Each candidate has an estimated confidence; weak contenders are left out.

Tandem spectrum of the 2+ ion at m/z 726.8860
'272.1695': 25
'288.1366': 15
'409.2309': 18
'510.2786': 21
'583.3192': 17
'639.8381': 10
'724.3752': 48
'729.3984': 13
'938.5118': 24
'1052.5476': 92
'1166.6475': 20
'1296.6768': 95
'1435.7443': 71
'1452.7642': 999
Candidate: GVMINK(hib)DVTHPR
Estimated confidence: 90%
Next best: none in contention
PTMs: hydroxyisobutyrylation on K6
Formula: C62H105N19O19S
Precursor error: +1.4 ppm
Share of listed intensity explained: 94%
Cleavages seen: 9 of 11
Protein match: T-complex protein 1 subunit gamma (Cct3, P80318)
Residues: 217-228
Identified fragments: 272.17 (y2) | 409.23 (y3) | 510.28 (y4) | 724.38 (y6) | 938.51 (y7) | 1052.55 (y8) | 583.32 (y9²⁺) | 1296.68 (y10) | 288.14 (b3) | 729.40 (b6) | 639.84 (b11²⁺) | 1452.76 (precursor)

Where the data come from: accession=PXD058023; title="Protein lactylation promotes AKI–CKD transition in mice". Material from Mus musculus was analysed. Recorded for this sample: material: kidney. The proteins had been digested by trypsin. Analysis was carried out on timsTOF Pro. Note that fragments of known charge are reported as if singly charged.